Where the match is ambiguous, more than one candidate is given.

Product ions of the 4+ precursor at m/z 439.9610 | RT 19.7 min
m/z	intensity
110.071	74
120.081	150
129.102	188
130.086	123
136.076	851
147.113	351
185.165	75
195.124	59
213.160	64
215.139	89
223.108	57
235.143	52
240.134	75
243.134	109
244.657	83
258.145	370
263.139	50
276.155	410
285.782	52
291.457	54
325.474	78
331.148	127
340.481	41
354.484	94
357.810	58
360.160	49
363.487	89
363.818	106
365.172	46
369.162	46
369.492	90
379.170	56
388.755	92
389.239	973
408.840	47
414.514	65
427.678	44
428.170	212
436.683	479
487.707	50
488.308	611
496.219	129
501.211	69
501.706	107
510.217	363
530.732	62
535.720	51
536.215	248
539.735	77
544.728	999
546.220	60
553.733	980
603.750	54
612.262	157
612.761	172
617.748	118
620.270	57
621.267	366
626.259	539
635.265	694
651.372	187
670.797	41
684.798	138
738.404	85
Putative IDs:
1. KGC[Carbamidomethyl]HHHDFSYVIEK	confident
Modified residues: carbamidomethylation on C3
Formula: C78H113N23O22S
Theoretical neutral mass: 1755.8151 Da
Bond coverage: 9 of 13
Stretches of unproven order: K1-H5
Annotated peaks:
| m/z | ion |
|---|---|
| 110.071 | immonium H |
| 120.081 | immonium F |
| 129.102 | y1-18 |
| 130.086 | y1-17 |
| 136.076 | immonium Y |
| 147.113 | y1 |
| 185.165 | int(VI-28) |
| 195.124 | y3^2 |
| 213.160 | int(VI) |
| 215.139 | int(IE-28) |
| 235.143 | int(YV-28) |
| 243.134 | int(IE) |
| 244.657 | y4^2 |
| 258.145 | y2-18 |
| 263.139 | int(YV) |
| 276.155 | y2 |
| 291.457 | b7^3 |
| 340.481 | b8^3 |
| 369.492 | b9^3 |
| 379.170 | b6^2 |
| 389.239 | y3 |
| 427.678 | b7-18^2 |
| 428.170 | b7-17^2 |
| 436.683 | b7^2 |
| 488.308 | y4 |
| 501.211 | b8-18^2 |
| 501.706 | b8-17^2 |
| 510.217 | b8^2 |
| 544.728 | b9-18^2 |
| 553.733 | b9^2 |
| 620.270 | b5 |
| 626.259 | b10-18^2 |
| 635.265 | b10^2 |
| 651.372 | y5 |
| 684.798 | b11^2 |
| 738.404 | y6 |

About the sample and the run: Sample details: run type: standard. For these spectra the fragmentation method was HCD. No biological sample was used; the peptides were synthesised.